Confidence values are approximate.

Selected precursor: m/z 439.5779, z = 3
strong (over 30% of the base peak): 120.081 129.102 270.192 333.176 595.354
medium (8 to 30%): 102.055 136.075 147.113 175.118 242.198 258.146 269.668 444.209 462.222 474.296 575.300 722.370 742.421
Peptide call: RIPLDFLEGEK - 0.99
Modifications: none
Chemical formula: C60H97N15O18
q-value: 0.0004
Precursor neutral mass: 1315.712 Da
Residues the ladder does not order: R1-I2, P3-D5, G9-E10
Peak annotations: immonium E at 102.055 | immonium F at 120.081 | y1-18 at 129.102 | y1 at 147.113 | b3-18^2 at 175.118 | a2 at 242.198 | y2-18 at 258.146 | b2 at 270.192 | y3 at 333.176 | y4-18 at 444.209 | y4 at 462.222 | y5 at 575.300 | b5 at 595.354 | y6 at 722.370 | b6 at 742.421

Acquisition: Digested with trypsin. The data come from Q Exactive.